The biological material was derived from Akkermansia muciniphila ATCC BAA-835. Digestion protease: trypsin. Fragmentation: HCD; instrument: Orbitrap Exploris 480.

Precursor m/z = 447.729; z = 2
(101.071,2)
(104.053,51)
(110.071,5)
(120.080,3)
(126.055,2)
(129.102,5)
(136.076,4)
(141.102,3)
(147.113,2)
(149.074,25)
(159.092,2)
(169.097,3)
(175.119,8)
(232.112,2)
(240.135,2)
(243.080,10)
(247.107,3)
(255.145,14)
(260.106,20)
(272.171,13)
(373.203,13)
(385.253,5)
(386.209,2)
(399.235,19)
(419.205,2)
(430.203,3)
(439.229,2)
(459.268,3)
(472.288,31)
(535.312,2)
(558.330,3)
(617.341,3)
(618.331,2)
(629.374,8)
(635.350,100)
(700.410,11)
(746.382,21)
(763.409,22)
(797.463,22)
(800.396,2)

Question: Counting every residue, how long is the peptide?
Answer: 7 residues long.

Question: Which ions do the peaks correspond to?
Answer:
175.119	y1 +R
272.171	y2 +P
385.253	y3 +L
472.288	y4 +S
635.350	y5 +Y
763.409	y6 +Q
260.106	b2 +MQ
255.145	y2-NH3
617.341	y5-H2O
746.382	y6-NH3
373.203	y6-H2O^2+
243.080	b2-NH3
232.112	a2
101.071	Imm-Q
104.053	Imm-M
136.076	Imm-Y

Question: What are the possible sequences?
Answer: MQYSLPR
Probability correct: 99%
Other contenders: none in contention

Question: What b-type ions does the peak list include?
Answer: b2.

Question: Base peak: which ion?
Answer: That's y5 at m/z 635.350, in other words the last 5 residues (YSLPR), charge 1+.

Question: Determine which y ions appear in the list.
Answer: y1, y2, y3, y4, y5 and y6.

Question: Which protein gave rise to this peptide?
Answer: GTPase HflX (hflX, B2UPE7), residues 135 to 141.